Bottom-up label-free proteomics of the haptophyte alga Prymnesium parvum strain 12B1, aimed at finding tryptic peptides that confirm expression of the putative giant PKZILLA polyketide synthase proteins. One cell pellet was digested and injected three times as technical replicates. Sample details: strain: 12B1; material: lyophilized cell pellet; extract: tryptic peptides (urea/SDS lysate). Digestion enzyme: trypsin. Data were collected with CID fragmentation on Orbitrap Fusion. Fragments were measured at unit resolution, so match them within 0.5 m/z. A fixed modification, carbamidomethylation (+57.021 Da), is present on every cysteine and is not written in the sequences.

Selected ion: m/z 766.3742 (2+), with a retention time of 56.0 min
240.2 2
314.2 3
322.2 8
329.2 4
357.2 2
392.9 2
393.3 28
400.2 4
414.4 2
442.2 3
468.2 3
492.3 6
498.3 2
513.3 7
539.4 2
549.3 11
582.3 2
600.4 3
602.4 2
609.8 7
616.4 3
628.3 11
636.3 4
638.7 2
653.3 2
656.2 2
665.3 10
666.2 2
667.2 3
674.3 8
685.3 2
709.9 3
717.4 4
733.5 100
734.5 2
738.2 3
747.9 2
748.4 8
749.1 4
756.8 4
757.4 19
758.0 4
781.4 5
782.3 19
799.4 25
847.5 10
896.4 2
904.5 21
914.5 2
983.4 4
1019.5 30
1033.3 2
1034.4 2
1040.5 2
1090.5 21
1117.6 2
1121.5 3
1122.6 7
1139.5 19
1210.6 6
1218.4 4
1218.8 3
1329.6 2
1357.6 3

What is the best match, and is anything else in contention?
IAEQADGNPSGVAFR 99%

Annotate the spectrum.
733.5: y7
1019.5: y10
393.3: y3
799.4: b8
1090.5: y11
904.5: y9
757.4: parent-H2O++
1139.5: b12
782.3: b8-NH3
628.3: b6
549.3: y5
847.5: y8
665.3: y13-H2O++
674.3: y13++
322.2: y2
513.3: b5
1122.6: b12-NH3
1210.6: b13
492.3: y4
781.4: b8-H2O
636.3: y6
983.4: b10
1121.5: b12-H2O
709.9: y14++
1357.6: b14
1218.8: y12
314.2: b3
442.2: b4
600.4: a6
685.3: b7
734.5: y7 13C
414.4: a4
1040.5: b11
896.4: b9